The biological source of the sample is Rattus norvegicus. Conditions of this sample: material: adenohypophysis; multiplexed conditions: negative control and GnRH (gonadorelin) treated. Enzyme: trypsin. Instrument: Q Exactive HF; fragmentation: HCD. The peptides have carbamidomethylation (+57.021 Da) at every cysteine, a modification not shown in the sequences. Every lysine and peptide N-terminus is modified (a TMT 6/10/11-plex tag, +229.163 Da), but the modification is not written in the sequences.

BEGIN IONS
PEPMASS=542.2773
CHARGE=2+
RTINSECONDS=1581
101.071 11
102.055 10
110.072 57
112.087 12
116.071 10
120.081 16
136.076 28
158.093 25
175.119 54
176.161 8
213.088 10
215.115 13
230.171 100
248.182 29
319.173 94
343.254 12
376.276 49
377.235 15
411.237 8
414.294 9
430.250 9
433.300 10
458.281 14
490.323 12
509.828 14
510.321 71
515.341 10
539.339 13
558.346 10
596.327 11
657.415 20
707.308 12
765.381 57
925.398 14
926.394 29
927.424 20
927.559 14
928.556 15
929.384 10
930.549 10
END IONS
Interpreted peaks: 112.09 -> immonium R-NH3; 120.08 -> immonium F; 158.09 -> y1-NH3; 175.12 -> y1; 215.12 -> y2-NH3; 230.17 -> tag ion; 319.17 -> y3; 377.24 -> b1; 490.32 -> b2; 707.31 -> y6; 765.38 -> b4
Proposed peptides:
1. FLCDSGR (high)
Modified residues: only the fixed ones
Molecular formula: C43[13C]4H75N12[15N]O14S
Precursor error: +1.7 ppm
Backbone bonds with an ion: 4 of 6
Protein: Complement component C6 (C6, Q811M5)
Location: 144-150
Precursor neutral mass: 1082.540 Da
Stretches of unproven order: C3-D4, S5-G6